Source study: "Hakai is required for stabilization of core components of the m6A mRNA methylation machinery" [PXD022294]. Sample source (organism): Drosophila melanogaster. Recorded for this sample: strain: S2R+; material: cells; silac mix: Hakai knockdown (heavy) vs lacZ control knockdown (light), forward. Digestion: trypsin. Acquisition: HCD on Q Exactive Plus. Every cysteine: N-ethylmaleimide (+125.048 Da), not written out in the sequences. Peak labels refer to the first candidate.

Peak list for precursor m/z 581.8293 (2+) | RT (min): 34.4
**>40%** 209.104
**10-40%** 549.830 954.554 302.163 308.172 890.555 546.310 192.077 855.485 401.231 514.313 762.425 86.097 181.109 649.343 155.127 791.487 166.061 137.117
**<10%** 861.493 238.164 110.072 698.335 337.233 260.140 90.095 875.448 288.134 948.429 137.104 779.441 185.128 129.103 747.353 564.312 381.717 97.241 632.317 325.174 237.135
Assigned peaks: {"155.127": "y1", "302.163": "y2", "401.231": "y3", "514.313": "y4", "855.485": "y7", "954.554": "y8", "546.310": "y9^2", "209.104": "b2", "308.172": "b3", "649.343": "b6", "325.174": "b6^2", "762.425": "b7", "381.717": "b7^2", "861.493": "b8", "137.117": "y1-H2O", "238.164": "y2-CH4SO", "337.233": "y3-CH4SO", "791.487": "y7-CH4SO", "890.555": "y8-CH4SO", "632.317": "b6-NH3", "181.109": "a2", "549.830": "precursor-CH4SO^2", "237.135": "internal HV", "86.097": "immonium L/I", "110.072": "immonium H"}
Best hit: AHVNNLIVM[Oxidation]K[Label:13C(6)15N(2)]
Confidence: 99%
Runners-up: n/a
Modified residues: oxidation on M9 and a heavy SILAC label on K10 | Chemical formula: C44[13C]6H87N13[15N]2O14S | Theoretical neutral mass: 1161.6420 Da | Bonds covered: 7 of 9 | Organism: Drosophila melanogaster | Measured neutral mass: 1161.644 Da | Order taken from the database: N4-L6